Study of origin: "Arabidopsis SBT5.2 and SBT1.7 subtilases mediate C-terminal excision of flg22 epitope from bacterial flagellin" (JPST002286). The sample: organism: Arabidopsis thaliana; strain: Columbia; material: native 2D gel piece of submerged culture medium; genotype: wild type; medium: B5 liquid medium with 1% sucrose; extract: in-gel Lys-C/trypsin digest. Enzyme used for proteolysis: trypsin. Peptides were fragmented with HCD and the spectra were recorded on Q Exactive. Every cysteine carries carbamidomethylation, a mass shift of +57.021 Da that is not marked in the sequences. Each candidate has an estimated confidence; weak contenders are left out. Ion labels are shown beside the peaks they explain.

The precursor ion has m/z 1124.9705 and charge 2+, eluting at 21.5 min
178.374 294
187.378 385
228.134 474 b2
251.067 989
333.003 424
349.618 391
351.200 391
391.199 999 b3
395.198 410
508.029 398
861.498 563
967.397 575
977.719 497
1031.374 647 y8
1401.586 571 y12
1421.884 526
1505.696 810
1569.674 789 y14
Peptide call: NLYCEPASLAVSCSSM(ox)QCR
How sure: 0.90
Also possible: nothing close
Modified residues: oxidation on M16 | Chemical formula: C89H145N27O33S4 | Mass error: -5.2 ppm | Intensity explained: 34% | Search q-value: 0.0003 | From protein: LysM domain-containing GPI-anchored protein 1 (LYM1, Q93ZH0) | Residues: 262-280